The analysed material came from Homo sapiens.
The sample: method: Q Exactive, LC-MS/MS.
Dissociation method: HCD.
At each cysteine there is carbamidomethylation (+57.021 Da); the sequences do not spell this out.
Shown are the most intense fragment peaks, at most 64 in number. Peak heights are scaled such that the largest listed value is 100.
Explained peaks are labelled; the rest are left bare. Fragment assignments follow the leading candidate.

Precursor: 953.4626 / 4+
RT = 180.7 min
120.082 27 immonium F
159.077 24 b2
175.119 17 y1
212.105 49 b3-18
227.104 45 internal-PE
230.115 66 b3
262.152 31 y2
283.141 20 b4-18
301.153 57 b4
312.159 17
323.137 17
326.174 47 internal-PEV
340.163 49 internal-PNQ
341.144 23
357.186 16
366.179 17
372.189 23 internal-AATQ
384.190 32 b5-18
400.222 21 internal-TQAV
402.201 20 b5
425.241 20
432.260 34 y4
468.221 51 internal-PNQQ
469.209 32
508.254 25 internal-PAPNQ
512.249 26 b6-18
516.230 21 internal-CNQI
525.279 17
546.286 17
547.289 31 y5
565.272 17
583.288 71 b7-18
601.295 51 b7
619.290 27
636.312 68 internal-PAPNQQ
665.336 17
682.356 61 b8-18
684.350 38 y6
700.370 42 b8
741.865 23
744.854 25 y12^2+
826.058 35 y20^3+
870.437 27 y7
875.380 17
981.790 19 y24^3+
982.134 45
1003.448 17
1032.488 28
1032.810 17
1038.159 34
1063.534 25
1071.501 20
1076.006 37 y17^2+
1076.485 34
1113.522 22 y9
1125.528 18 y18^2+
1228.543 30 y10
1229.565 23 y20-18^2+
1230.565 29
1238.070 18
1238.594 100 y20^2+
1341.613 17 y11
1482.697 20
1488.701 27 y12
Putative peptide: SAAATQAVPAPNQQPEVFCNQIFIN[+0.9840]NEWHDAVSR
Certainty: 90%
Not ruled out: SAAATQAVPAPNQQPEVFCNQIFINN[+0.9840]EWHDAVSR (prob. 10%)
Localization is not certain.
Theoretical neutral mass: 3809.7856 Da
Mass error: +9.4 ppm
Cleavages seen: 20 of 33
Observed mass: 3809.821 Da